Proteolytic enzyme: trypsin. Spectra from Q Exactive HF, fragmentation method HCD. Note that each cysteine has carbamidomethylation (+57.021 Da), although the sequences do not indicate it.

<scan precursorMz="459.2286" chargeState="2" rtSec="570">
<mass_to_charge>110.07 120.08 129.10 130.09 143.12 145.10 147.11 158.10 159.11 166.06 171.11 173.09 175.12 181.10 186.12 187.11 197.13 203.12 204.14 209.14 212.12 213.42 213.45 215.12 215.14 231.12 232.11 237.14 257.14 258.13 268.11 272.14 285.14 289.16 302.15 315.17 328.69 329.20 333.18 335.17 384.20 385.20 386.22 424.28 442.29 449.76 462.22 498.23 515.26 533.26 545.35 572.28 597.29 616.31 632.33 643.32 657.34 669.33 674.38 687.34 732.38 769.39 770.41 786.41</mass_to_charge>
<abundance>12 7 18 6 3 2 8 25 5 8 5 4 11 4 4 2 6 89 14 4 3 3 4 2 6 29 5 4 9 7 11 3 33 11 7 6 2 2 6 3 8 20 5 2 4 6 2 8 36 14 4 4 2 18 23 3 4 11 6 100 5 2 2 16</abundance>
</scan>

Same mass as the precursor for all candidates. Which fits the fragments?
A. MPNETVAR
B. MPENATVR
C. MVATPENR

Final answer: C, MVATPENR. Count the b and y ions that match: 2 for A, 2 for B and 9 for C.

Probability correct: 0.99
Ion assignments: 143.12 -> VA-CO internal | 145.10 -> AT-CO internal | 171.11 -> VA internal | 173.09 -> AT internal | 175.12 -> y1 | 203.12 -> a2 | 231.12 -> b2 | 258.13 -> y4²⁺ | 272.14 -> y2-NH3 | 289.16 -> y2 | 302.15 -> b3 | 335.17 -> y6-H2O²⁺ | 498.23 -> y4-NH3 | 515.26 -> y4 | 616.31 -> y5 | 669.33 -> y6-H2O | 687.34 -> y6 | 786.41 -> y7